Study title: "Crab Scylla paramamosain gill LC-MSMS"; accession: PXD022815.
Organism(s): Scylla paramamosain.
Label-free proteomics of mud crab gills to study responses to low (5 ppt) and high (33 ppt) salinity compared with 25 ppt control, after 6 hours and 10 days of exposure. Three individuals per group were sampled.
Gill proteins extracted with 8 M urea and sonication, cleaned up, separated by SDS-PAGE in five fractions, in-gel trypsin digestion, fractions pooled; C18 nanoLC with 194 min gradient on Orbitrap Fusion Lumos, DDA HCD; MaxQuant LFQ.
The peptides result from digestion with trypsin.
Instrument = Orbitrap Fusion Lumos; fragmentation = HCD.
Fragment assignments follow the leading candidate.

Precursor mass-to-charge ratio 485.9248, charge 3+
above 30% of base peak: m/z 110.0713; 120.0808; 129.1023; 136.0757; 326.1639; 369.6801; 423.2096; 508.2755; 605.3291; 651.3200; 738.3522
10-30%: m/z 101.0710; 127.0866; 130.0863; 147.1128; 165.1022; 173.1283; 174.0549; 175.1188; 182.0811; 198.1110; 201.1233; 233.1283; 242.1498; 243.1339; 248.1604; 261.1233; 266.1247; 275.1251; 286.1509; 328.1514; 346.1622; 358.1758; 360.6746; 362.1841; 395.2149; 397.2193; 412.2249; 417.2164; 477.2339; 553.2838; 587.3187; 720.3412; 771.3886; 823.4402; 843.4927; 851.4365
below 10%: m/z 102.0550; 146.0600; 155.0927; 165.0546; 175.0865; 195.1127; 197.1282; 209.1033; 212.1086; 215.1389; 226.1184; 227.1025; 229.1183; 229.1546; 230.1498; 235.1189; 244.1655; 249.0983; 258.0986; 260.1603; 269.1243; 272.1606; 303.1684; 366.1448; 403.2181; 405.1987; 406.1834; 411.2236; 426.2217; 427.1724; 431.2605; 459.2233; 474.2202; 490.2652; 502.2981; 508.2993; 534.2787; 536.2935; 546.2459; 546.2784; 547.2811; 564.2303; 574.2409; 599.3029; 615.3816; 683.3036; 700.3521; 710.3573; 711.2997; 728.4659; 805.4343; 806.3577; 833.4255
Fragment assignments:
m/z 147.1128: y1+ +K
m/z 248.1604: y2+ +T
m/z 411.2236: y3+ +Y
m/z 508.2755: y4+ +P
m/z 605.3291: y5+ +P
m/z 303.1684: y5++
m/z 286.1509: b2+ +RE
m/z 423.2096: b3+ +H
m/z 212.1086: b3++
m/z 536.2935: b4+ +I
m/z 651.3200: b5+ +D
m/z 326.1639: b5++
m/z 738.3522: b6+ +S
m/z 369.6801: b6++
m/z 851.4365: b7+ +L
m/z 426.2217: b7++
m/z 129.1023: y1-H2O+
m/z 130.0863: y1-NH3+
m/z 230.1498: y2-H2O+
m/z 490.2652: y4-H2O+
m/z 587.3187: y5-H2O+
m/z 269.1243: b2-NH3+
m/z 405.1987: b3-H2O+
m/z 406.1834: b3-NH3+
m/z 720.3412: b6-H2O+
m/z 360.6746: b6-H2O++
m/z 833.4255: b7-H2O+
m/z 417.2164: b7-H2O++
m/z 395.2149: a3+
m/z 508.2993: a4+
m/z 710.3573: a6+
m/z 823.4402: a7+
m/z 173.1283: internal-SL-CO
m/z 195.1127: internal-PP
m/z 201.1233: internal-SL
m/z 229.1183: internal-ID
m/z 233.1283: internal-PY-CO
m/z 261.1233: internal-PY
m/z 358.1758: internal-PPY
m/z 459.2233: internal-PPYT
m/z 102.0550: immonium E
m/z 110.0713: immonium H
m/z 136.0757: immonium Y
Likeliest peptide: REHIDSLPPYTK
P(correct): 0.99
Formula: C65H102N18O20; Precursor mass error: +0.5 ppm; Intensity explained: 58%; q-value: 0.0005; Observed mass: 1454.753 Da; Peptide ends: one end was not made by the enzyme; Residues the ladder does not order: R1-E2